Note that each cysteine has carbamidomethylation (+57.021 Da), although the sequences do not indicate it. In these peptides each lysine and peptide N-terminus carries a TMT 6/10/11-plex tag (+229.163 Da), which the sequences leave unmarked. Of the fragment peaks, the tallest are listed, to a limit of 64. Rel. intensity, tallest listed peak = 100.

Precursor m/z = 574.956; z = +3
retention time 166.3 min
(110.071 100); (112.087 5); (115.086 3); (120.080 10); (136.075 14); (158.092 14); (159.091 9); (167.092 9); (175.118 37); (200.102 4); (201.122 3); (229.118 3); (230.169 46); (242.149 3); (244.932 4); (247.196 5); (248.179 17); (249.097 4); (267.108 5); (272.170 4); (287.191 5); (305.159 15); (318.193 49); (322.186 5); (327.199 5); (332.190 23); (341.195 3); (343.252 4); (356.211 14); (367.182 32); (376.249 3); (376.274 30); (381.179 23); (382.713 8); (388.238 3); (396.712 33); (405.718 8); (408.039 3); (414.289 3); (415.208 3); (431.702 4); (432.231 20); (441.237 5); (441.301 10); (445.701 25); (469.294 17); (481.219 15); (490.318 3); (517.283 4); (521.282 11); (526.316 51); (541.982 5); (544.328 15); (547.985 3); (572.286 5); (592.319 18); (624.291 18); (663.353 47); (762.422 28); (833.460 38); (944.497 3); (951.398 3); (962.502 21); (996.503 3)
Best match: GS[+79.9663]LGHEAVAAAQFR, probability 0.99
Molecular formula: C69[13C]4H117N21[15N]O24P; Calculated monoisotopic mass: 1721.8453 Da; Bonds covered: 10 of 13; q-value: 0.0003; Protein match: Pentacotripeptide-repeat region of PRORP domain-containing protein (CHLRE_01g068012v5, A0A2K3E8H3); Residues: 2-15; Taxon: Chlamydomonas reinhardtii; Observed mass: 1721.846 Da; Order taken from the database: S2-G4, A11-Q12
Peak labels: 175.118 = y1 | 322.186 = y2 | 521.282 = y4 | 592.319 = y5 | 663.353 = y6 | 762.422 = y7 | 833.460 = y8 | 962.502 = y9 | 287.191 = b1 | 624.291 = b4 | 381.179 = b5²⁺ | 445.701 = b6²⁺ | 481.219 = b7²⁺ | 158.092 = y1-NH3 | 305.159 = y2-NH3 | 944.497 = y9-H2O | 356.211 = b2-H3PO4 | 469.294 = b3-H3PO4 | 526.316 = b4-H3PO4 | 332.190 = b5-H3PO4²⁺ | 396.712 = b6-H3PO4²⁺ | 432.231 = b7-H3PO4²⁺ | 517.283 = b9-H3PO4²⁺ | 200.102 = internal-AQ | 242.149 = internal-AVA | 249.097 = internal-HE-H2O | 267.108 = internal-HE | 110.071 = immonium H | 112.087 = immonium R-NH3 | 120.080 = immonium F | 230.169 = whole tag

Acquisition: Biological source: Chlamydomonas reinhardtii. Experimental condition: method: TMT 6-plex, Q Exactive Plus. Protein digestion was performed with trypsin. The method of fragmentation was HCD.